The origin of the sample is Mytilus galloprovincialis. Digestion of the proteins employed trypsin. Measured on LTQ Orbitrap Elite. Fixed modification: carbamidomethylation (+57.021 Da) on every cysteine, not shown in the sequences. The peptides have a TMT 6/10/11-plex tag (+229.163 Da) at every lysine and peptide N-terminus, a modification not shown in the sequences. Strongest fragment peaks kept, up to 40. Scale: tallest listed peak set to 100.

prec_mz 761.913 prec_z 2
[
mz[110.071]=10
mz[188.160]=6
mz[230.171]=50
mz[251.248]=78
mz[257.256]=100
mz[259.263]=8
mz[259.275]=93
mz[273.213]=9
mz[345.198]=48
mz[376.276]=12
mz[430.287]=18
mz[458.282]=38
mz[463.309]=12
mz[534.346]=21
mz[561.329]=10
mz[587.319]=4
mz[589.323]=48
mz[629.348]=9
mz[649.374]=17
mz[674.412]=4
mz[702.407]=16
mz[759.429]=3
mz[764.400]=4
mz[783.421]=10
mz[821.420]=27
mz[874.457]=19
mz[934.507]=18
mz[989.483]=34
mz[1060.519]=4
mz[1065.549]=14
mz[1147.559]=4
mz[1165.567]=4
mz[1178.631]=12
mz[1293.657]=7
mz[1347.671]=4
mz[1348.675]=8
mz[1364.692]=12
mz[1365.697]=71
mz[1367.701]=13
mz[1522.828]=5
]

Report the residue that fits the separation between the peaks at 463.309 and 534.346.
A residue mass of 71.037, that of alanine (A), matches the observed gap of 71.037.

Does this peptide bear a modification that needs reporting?
None.

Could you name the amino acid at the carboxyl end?
K (lysine).

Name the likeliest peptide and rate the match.
DLMIGDDASK
Estimated confidence: firm, 99%
Runners-up: none

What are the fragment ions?
tag ion (230.171), b1 (345.198), y1 (376.276), a2 (430.287), b2 (458.282), y2 (463.309), y3 (534.346), a3 (561.329), b3 (589.323), y4 (649.374), a4 (674.412), b4 (702.407), b5 (759.429), y5 (764.400), y6 (821.420), b6 (874.457), y7 (934.507), b7 (989.483), b8 (1060.519), y8 (1065.549), b9 (1147.559), y9 (1178.631), prec (1522.828)

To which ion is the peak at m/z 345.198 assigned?
m/z 345.198 is due to b1, that is, the first residue (D), charge 1+.

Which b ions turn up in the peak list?
b1, b2, b3, b4, b5, b6, b7, b8 and b9.